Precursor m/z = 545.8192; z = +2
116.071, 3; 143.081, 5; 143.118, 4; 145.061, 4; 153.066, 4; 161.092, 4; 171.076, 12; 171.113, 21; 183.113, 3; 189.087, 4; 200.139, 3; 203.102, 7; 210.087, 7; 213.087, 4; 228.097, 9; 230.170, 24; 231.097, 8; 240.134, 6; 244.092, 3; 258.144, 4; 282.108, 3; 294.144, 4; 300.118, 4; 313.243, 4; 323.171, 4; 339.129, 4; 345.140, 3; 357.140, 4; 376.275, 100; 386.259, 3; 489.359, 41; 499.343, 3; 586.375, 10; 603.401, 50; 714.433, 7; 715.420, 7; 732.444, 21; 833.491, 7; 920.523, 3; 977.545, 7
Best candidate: IGSTENLK[TMT6plex]
Confidence: 99%
Share of listed intensity explained: 84% | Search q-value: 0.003 | Stretches of unproven order: none
Explained peaks: 143.118: a2; 145.061: int. GS; 161.092: int. ST-CO; 171.076: int. ST-H2O; 171.113: b2; 189.087: int. ST; 203.102: int. TE-CO; 213.087: int. TE-H2O; 230.170: whole tag; 231.097: int. TE; 240.134: b3-H2O; 244.092: int. EN; 258.144: b3; 345.140: int. TEN; 376.275: y1; 489.359: y2; 586.375: y3-NH3; 603.401: y3; 714.433: y4-H2O; 715.420: y4-NH3; 732.444: y4; 833.491: y5; 920.523: y6; 977.545: y7

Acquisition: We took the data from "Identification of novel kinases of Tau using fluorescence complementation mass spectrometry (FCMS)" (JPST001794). Source organism: Homo sapiens. Sample details: treatment: in vitro phosphorylation by ZAP70. Peptides were produced with trypsin as the protease.